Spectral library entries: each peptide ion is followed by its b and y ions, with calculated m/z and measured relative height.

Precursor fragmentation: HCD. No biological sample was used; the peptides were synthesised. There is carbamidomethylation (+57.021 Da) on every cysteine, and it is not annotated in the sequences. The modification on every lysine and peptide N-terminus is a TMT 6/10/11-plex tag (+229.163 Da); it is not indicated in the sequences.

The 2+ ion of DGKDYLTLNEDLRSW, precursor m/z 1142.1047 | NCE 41
205.097 60 y1
292.129 110 y2
345.197 180 b1
402.219 40 b2
448.230 70 y3
561.314 999 y4
626.353 100 b7^2
676.341 80 y5
682.895 40 b8^2
739.916 30 b9^2
759.477 50 b3
804.438 30 b10^2
805.384 30 y6
861.951 110 b11^2
874.503 270 b4
919.427 30 y7
970.010 40 y14^2
996.544 20 b13^2
1032.511 40 y8
1037.567 60 b5
1133.559 40 y9
1150.651 40 b6
1246.643 10 y10
1251.698 20 b7
1409.706 70 y11
1524.733 10 y12

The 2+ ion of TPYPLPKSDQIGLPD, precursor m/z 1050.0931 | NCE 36
231.098 370 y2
331.218 999 b1
344.182 20 y3
428.271 20 b2
591.334 320 b3
628.394 50 b7^2
671.910 30 b8^2
688.387 30 b4
729.424 669 b9^2
793.453 370 b10^2
801.471 190 b5
849.995 160 b11^2
878.506 589 b12^2
898.524 80 b6
935.048 260 b13^2
1298.715 130 y10
1457.840 10 b9
1508.852 60 y12
1768.968 20 y14

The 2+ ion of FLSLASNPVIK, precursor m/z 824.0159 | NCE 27
376.276 956 y1
377.239 434 b1
489.360 391 y2
490.323 478 b2
577.355 348 b3
588.428 43 y3
685.481 999 y4
690.439 478 b4
761.476 521 b5
799.524 304 y5
848.508 304 b6
886.556 434 y6
957.593 304 y7
962.551 565 b7
1070.677 87 y8
1157.709 217 y9
1158.672 174 b9
1270.793 87 y10
1271.756 174 b10

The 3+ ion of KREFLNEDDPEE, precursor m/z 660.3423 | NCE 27
148.060 120 y1
277.103 10 y2
374.156 240 y3
489.183 20 y4
566.866 20 b5^2
623.887 30 b6^2
688.409 40 b7^2
745.922 160 b8^2
803.435 999 b9^2
851.962 30 b10^2
916.483 210 b11^2

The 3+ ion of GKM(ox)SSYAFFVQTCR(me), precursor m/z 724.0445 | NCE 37
189.135 989 y1
287.192 130 b1
322.728 170 b2^2
349.165 190 y2
396.246 60 b3^2
439.762 130 b4^2
450.213 360 y3
483.278 290 b5^2
564.810 450 b6^2
578.271 719 y4
600.328 799 b7^2
673.863 999 b8^2
677.340 849 y5
747.397 490 b9^2
796.931 210 b10^2
824.408 879 y6
860.960 80 b11^2
911.484 60 b12^2
971.477 699 y7
1042.514 529 y8
1205.577 260 y9
1292.609 400 y10
1379.641 220 y11

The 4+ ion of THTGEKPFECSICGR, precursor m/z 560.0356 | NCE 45
175.119 529 y1
232.140 310 y2
234.642 569 b2^2
285.166 330 b3^2
313.677 400 b4^2
331.218 859 b1
371.554 280 b6^3
378.198 320 b5^2
392.171 909 y3
403.905 100 b7^3
468.277 999 b2
505.255 440 y4
556.827 559 b6^2
569.324 120 b3
592.287 659 y5
605.353 50 b7^2
626.346 140 b4
678.887 40 b8^2
741.873 50 y10^2
743.409 70 b9^2
752.318 609 y6
755.389 290 b5
881.360 300 y7
1028.429 170 y8
1125.482 170 y9